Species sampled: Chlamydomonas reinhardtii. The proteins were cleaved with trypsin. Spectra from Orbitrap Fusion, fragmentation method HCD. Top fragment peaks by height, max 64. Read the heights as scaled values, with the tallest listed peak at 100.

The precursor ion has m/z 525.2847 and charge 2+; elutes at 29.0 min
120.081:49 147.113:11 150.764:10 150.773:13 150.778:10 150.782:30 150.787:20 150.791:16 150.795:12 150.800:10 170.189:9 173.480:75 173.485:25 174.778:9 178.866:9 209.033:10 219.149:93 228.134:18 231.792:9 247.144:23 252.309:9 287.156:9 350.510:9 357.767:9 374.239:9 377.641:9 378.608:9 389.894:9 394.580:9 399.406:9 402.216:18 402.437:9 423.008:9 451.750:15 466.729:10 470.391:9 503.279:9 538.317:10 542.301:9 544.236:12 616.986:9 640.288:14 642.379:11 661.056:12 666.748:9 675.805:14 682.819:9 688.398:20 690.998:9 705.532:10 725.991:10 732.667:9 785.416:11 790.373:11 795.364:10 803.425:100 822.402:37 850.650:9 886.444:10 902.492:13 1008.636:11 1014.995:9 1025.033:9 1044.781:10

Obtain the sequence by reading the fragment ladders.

The precursor, m/z 525.2847 with charge state 2+, has neutral mass 1048.555 Da.

Beginning at water plus a proton (19.018), read the y ions from the C-terminus:
y1 147.113: +128.095 = K
y3 374.239: +227.126 = a gap that could be A + R, or L/I + N, or Q + V
y4 503.279: +129.040 = E
y6 688.398: +185.119 = a gap that could be G + K
y7 803.425: +115.027 = D
y8 902.492: +99.067 = V
Last y ion to MH+: 147.07 = F

b fragments, read from the N-terminus, starting with one proton (1.007):
b2 247.144: +246.137 = a gap that could be F + V
b(n) 790.373: +543.229 = residues left unassigned
From the final b ion to the whole peptide (MH+ minus water): 241.18 = a gap that could be K + L/I

The complement of y 374.239 lies 114.04 from b 790.373: N
The complement of y 147.113 lies 113.08 from b 790.373: L/I

Partial sequence: FVD<gap 185.119>ENLK. Read L as L or I.

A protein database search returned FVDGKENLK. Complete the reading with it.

185.119: GK, 185.116 by calculation
Total: 1048.555 Da calculated, 1048.555 Da from the precursor.

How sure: 0.99
Annotation:
imm F 120.081
y1 147.113
a2 219.149
b2 247.144
y3 374.239
y7^2 402.216
y8^2 451.750
y4 503.279
y6 688.398
y7-H2O 785.416
b7 790.373
y7 803.425
y8 902.492